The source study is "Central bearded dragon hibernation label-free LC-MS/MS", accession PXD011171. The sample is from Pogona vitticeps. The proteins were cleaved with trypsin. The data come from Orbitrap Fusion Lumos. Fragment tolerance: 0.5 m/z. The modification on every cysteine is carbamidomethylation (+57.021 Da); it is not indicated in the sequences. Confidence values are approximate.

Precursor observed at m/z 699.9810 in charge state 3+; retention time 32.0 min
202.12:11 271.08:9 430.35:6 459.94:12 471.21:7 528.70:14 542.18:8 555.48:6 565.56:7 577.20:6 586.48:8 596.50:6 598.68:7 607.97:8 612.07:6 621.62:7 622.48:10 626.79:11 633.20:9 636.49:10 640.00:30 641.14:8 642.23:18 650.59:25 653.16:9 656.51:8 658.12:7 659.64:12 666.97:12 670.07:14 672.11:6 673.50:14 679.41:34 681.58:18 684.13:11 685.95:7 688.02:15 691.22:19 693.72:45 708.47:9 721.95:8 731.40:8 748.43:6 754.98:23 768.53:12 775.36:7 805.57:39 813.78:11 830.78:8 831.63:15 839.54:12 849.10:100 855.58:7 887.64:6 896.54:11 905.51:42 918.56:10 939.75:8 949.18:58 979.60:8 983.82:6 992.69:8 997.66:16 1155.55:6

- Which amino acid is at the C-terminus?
  R = arginine.

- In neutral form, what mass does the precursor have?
  From (m/z − 1.00728) × 3 we get 2096.921 Da.

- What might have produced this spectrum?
  NSSLSTDDSSADTSPSSQRR (99%)

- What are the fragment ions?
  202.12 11 b2
271.08 9 b3-H2O
430.35 6 ?
459.94 12 y8^2
471.21 7 b5-H2O
528.70 14 ?
542.18 8 ?
555.48 6 ?
565.56 7 ?
577.20 6 ?
586.48 8 ?
596.50 6 y11^2
598.68 7 ?
607.97 8 ?
612.07 6 ?
621.62 7 ?
622.48 10 ?
626.79 11 ?
633.20 9 y5 or y18^3
636.49 10 ?
640.00 30 y12^2
641.14 8 ?
642.23 18 ?
650.59 25 ?
653.16 9 ?
656.51 8 ?
658.12 7 ?
659.64 12 ?
666.97 12 ?
670.07 14 ?
672.11 6 ?
673.50 14 ?
679.41 34 ?
681.58 18 ?
684.13 11 ?
685.95 7 ?
688.02 15 ?
691.22 19 ?
693.72 45 ?
708.47 9 ?
721.95 8 ?
731.40 8 ?
748.43 6 ?
754.98 23 y14^2
768.53 12 ?
775.36 7 ?
805.57 39 y15^2
813.78 11 ?
830.78 8 ?
831.63 15 ?
839.54 12 ?
849.10 100 y16^2
855.58 7 ?
887.64 6 ?
896.54 11 y17-H2O^2
905.51 42 y17^2
918.56 10 y8
939.75 8 ?
949.18 58 y18^2
979.60 8 ?
983.82 6 ?
992.69 8 y19^2
997.66 16 ?
1155.55 6 ?

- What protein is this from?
  C2 calcium-dependent domain-containing protein 4C (C2CD4C, A0A6J0TS48), residues 264 to 283.